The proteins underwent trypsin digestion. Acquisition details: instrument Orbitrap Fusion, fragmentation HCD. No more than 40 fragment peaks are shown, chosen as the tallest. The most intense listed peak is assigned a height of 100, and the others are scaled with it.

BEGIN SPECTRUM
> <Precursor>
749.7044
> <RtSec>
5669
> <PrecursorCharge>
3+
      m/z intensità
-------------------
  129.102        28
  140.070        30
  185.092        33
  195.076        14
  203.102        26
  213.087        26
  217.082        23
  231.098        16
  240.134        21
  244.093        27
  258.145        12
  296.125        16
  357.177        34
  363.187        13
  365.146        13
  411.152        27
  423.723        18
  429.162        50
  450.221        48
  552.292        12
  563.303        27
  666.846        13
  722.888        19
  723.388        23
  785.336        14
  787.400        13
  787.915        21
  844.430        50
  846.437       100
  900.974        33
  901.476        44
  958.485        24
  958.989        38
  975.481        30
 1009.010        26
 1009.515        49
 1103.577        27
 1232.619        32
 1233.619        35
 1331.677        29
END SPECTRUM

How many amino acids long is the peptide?
Residue count: 19.

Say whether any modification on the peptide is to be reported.
No, nothing to report.

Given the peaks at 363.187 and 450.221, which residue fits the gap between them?
Observed difference: 87.034. Matching residue: serine (S). Residue mass: 87.032.

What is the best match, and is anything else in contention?
1. ETTDLNELVEKEPWLSSEK: 99%

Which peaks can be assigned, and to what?
y1-H2O 129.102, a2 203.102, b2-H2O 213.087, int. TD 217.082, b2 231.098, int. NE 244.093, y2-H2O 258.145, int. LNE 357.177, y3 363.187, y7^2+ 423.723, b4-H2O 429.162, y4 450.221, y9^2+ 552.292, y5 563.303, y12^2+ 722.888, y12^2+ isotope 723.388, b7-H2O 785.336, y14^2+ 844.430, y7 846.437, y15^2+ 900.974, y15^2+ isotope 901.476, y16^2+ 958.485, y16^2+ isotope 958.989, y8 975.481, y17^2+ 1009.010, y17^2+ isotope 1009.515, y9 1103.577, y10 1232.619, y10 isotope 1233.619, y11 1331.677

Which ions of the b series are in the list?
b2.

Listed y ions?
y3, y4, y5, y7, y8, y9, y10, y11, y12, y14, y15, y16 and y17.

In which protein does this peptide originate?
ATP-citrate synthase alpha chain protein 1 (ACLA-1, Q9SGY2), residues 36 to 54.

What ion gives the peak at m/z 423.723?
m/z 423.723 is assigned as y7^2+, that is, the last 7 residues (PWLSSEK), charge 2+.